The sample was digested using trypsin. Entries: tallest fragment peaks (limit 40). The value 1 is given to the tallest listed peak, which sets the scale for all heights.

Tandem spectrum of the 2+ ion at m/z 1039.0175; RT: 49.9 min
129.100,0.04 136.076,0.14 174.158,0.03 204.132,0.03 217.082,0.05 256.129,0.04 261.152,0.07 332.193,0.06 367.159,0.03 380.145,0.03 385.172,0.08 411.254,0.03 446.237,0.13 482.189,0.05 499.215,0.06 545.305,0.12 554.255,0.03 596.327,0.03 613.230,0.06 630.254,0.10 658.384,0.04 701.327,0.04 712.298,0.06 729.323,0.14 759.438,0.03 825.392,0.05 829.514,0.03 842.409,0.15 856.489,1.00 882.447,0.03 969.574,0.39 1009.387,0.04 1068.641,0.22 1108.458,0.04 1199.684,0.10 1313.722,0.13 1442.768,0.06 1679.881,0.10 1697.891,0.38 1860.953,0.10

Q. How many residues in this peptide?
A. A total of 20 residues.

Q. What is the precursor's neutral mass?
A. Neutral mass = 2 × (m/z − 1.00728) = 2076.020 Da.

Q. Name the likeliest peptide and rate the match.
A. TDYPGTENMVIPTIVNAGGK
Confidence in the match: secure

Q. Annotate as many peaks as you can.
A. imm. Y = 136.076, y2 = 204.132, b2 = 217.082, internal PGT = 256.129, y3 = 261.152, y4 = 332.193, b3 = 380.145, internal PGTE = 385.172, y5 = 446.237, internal PGTEN = 499.215, y6 = 545.305, internal PGTENM = 630.254, y7 = 658.384, y8 = 759.438, y9 = 856.489, y10 = 969.574, b9 = 1009.387, y11 = 1068.641, b10 = 1108.458, y12 = 1199.684, y13 = 1313.722, y14 = 1442.768, y17-18 = 1679.881, y17 = 1697.891, y18 = 1860.953